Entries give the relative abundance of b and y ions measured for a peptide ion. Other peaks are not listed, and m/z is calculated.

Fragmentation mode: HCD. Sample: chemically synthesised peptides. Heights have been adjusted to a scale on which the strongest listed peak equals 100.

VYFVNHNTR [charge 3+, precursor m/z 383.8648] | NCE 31
175.119;15 <y1>,
263.139;10 <b2>,
264.138;16 <y4(2+)>,
276.167;14 <y2>,
321.159;38 <y5(2+)>,
370.694;35 <y6(2+)>,
390.210;24 <y3>,
410.207;4 <b3>,
444.228;100 <y7(2+)>,
488.238;1 <b8(2+)>,
509.276;2 <b4>,
525.759;41 <y8(2+)>,
527.268;32 <y4>,
641.311;81 <y5>,
740.380;37 <y6>,
760.378;1 <b6>,
887.448;5 <y7>

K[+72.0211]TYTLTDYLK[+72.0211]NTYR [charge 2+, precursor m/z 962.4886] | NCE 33
175.119;100 <y1>,
302.171;33 <b2>,
439.230;11 <y3>,
465.234;15 <b3>,
553.273;14 <y4>,
566.282;13 <b4>,
743.377;7 <b11(2+)>,
753.389;20 <y5>,
866.473;12 <y6>,
1029.536;49 <y7>,
1144.563;28 <y8>,
1171.588;16 <b9>,
1245.611;71 <y9>,
1358.695;40 <y10>,
1459.743;34 <y11>,
1622.806;24 <y12>

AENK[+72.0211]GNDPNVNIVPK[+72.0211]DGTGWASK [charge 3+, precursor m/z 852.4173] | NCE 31
147.113;28 <y1>,
201.087;4 <b2>,
234.145;11 <y2>,
305.182;10 <y3>,
315.130;9 <b3>,
449.699;2 <b8(2+)>,
491.261;4 <y4>,
511.251;7 <y9(2+)>,
515.246;9 <b4>,
548.283;13 <y5>,
556.254;23 <b10(2+)>,
559.777;31 <y10(2+)>,
572.267;11 <b5>,
649.330;8 <y6>,
669.818;12 <b12(2+)>,
686.310;6 <b6>,
706.352;14 <y7>,
772.409;1 <y14(2+)>,
801.337;24 <b7>,
821.379;15 <y8>,
829.431;2 <y15(2+)>,
925.450;5 <b16(2+)>,
992.492;7 <y18(2+)>,
1012.433;13 <b9>,
1118.548;100 <y10>,
1121.061;1 <y20(2+)>,
1126.035;3 <b20(2+)>,
1217.616;17 <y11>,
1225.544;9 <b11>,
1330.700;2 <y12>,
1338.628;4 <b12>,
1437.697;9 <b13>,
1444.743;1 <y13>

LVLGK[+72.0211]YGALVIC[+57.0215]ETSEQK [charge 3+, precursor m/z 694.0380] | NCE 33
147.113;65 <y1>,
213.160;52 <b2>,
246.127;26 <y4(2+)>,
275.171;29 <y2>,
326.244;11 <b3>,
402.237;9 <b7(2+)>,
404.214;16 <y3>,
491.246;50 <y4>,
583.381;14 <b5>,
592.294;62 <y5>,
721.336;64 <y6>,
746.445;12 <b6>,
803.466;17 <b7>,
874.503;100 <b8>,
987.587;56 <b9>,
1086.656;17 <b10>

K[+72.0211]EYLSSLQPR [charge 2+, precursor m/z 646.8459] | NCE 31
175.119;75 <y1>,
272.172;49 <y2>,
330.166;79 <b2>,
347.176;21 <b5(2+)>,
400.230;29 <y3>,
447.234;26 <b7(2+)>,
482.267;6 <y8(2+)>,
493.229;48 <b3>,
513.314;5 <y4>,
600.346;29 <y5>,
687.378;92 <y6>,
800.462;73 <y7>,
893.461;5 <b7>,
963.526;100 <y8>,
1021.520;4 <b8>,
1092.568;41 <y9>

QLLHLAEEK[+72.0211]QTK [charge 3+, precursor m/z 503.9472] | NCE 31
147.113;100 <y1>,
242.150;15 <b2>,
246.650;1 <b4(2+)>,
248.160;49 <y2>,
288.671;3 <y4(2+)>,
303.192;7 <b5(2+)>,
376.219;35 <y3>,
417.714;2 <y6(2+)>,
453.232;11 <y7(2+)>,
467.753;6 <b8(2+)>,
492.293;14 <b4>,
567.811;1 <b9(2+)>,
576.335;51 <y4>,
578.304;25 <y9(2+)>,
634.846;24 <y10(2+)>,
676.414;1 <b6>,
691.388;2 <y11(2+)>,
705.378;54 <y5>,
834.420;66 <y6>,
905.457;99 <y7>,
934.499;16 <b8>,
1018.542;15 <y8>

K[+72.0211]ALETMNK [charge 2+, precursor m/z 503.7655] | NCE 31
147.113;76 <y1>,
261.156;46 <y2>,
272.160;61 <b2>,
385.245;49 <b3>,
392.196;10 <y3>,
493.244;39 <y4>,
514.287;13 <b4>,
615.335;1 <b5>,
622.286;54 <y5>,
735.371;100 <y6>,
806.408;53 <y7>,
860.418;5 <b7>

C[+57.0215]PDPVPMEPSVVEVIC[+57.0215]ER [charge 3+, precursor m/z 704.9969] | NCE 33
175.119;64 <y1>,
304.162;18 <y2>,
373.118;18 <b3>,
464.192;40 <y3>,
569.239;87 <b5>,
577.276;52 <y4>,
676.345;69 <y5>,
797.332;20 <b7>,
805.387;100 <y6>,
904.456;91 <y7>,
926.375;51 <b8>,
1003.524;13 <y8>,
1090.556;31 <y9>,
1110.459;14 <b10>,
1187.609;33 <y10>,
1209.528;13 <b11>

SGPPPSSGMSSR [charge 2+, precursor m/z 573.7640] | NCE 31
145.061;4 <b2>,
175.119;39 <y1>,
242.114;31 <b3>,
262.151;31 <y2>,
339.166;12 <b4>,
349.183;3 <y3>,
404.685;8 <y8(2+)>,
453.211;80 <y9(2+)>,
480.223;24 <y4>,
501.737;100 <y10(2+)>,
523.251;1 <b6>,
537.245;13 <y5>,
610.283;1 <b7>,
624.277;5 <y6>,
711.309;8 <y7>,
808.362;60 <y8>,
905.415;77 <y9>,
1002.467;1 <y10>

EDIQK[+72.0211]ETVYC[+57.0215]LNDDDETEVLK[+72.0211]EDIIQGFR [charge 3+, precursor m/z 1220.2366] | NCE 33
175.119;49 <y1>,
245.077;19 <b2>,
322.187;10 <y2>,
358.161;13 <b3>,
379.209;67 <y3>,
486.219;11 <b4>,
507.267;58 <y4>,
589.314;5 <y9(2+)>,
620.352;64 <y5>,
686.336;29 <b5>,
733.436;50 <y6>,
815.378;12 <b6>,
848.462;55 <y7>,
916.426;10 <b7>,
977.505;100 <y8>,
1015.494;12 <b8>,
1177.621;95 <y9>,
1290.705;75 <y10>,
1389.774;28 <y11>,
1518.816;20 <y12>,
1619.864;8 <y13>

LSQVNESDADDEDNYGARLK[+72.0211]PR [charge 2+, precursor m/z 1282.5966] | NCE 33
175.119;100 <y1>,
201.123;9 <b2>,
272.172;81 <y2>,
329.182;36 <b3>,
428.250;18 <b4>,
542.293;39 <b5>,
671.336;26 <b6>,
1261.665;24 <y10>

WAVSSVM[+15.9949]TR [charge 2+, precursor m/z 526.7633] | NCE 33
175.119;15 <y1>,
258.124;100 <b2>,
276.167;7 <y2>,
357.192;9 <b3>,
398.205;2 <y7(2+)>,
423.202;10 <y3>,
522.270;10 <y4>,
609.302;27 <y5>,
696.334;98 <y6>,
795.403;95 <y7>,
866.440;56 <y8>